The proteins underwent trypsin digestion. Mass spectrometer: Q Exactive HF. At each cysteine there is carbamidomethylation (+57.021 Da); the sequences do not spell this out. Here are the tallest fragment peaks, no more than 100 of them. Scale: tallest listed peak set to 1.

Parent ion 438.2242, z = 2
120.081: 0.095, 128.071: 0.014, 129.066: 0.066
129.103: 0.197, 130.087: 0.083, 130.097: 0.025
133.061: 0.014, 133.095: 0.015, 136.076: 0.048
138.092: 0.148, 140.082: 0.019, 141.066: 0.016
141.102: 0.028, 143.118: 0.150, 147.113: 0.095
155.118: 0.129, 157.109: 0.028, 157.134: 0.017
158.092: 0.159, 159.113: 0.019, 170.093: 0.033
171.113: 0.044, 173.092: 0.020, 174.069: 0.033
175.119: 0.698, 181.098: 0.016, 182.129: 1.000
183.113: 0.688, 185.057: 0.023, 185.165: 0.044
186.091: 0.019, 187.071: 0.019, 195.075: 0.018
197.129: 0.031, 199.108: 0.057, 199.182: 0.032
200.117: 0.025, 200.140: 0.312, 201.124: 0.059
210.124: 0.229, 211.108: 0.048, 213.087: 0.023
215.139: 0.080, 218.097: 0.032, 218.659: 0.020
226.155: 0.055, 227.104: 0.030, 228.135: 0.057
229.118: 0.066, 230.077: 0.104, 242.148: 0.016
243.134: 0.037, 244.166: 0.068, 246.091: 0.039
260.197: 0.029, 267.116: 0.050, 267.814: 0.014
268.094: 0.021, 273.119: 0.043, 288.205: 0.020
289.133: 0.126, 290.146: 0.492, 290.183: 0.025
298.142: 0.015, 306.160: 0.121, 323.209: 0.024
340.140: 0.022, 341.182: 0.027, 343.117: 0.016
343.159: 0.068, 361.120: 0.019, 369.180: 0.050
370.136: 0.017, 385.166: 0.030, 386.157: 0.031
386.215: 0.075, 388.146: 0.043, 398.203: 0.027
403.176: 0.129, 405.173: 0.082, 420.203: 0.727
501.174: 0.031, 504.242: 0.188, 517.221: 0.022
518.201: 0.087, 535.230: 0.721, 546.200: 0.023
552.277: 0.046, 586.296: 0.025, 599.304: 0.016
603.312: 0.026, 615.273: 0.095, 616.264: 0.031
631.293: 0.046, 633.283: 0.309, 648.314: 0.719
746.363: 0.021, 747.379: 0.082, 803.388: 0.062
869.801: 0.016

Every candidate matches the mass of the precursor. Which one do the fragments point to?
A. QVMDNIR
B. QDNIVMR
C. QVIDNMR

QVIDNMR, labeled C. The matched b and y ions number 5 for A, 3 for B and 7 for C.

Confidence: high, 99%
Marked peaks: 157.11: y1-H2O, 158.09: y1-NH3, 175.12: y1, 200.14: a2, 201.12: int ID-CO, 210.12: b2-H2O, 211.11: b2-NH3, 218.10: int NM-CO, 228.14: b2, 229.12: int ID, 230.08: int DN, 246.09: int NM, 289.13: y2-NH3, 306.16: y2, 323.21: b3-H2O, 343.16: int IDN, 361.12: int DNM, 403.18: y3-NH3, 420.20: y3, 517.22: y4-H2O, 518.20: y4-NH3, 535.23: y4, 552.28: b5-H2O, 631.29: y5-NH3, 648.31: y5, 747.38: y6
Looks chimeric with: AGIEVDDR, 2+, precursor 437.72. Ions: 129.07: b2, 242.15: b3, 290.15: y2, 405.17: y3, 504.24: y4, 633.28: y5, 746.36: y6, 803.39: y7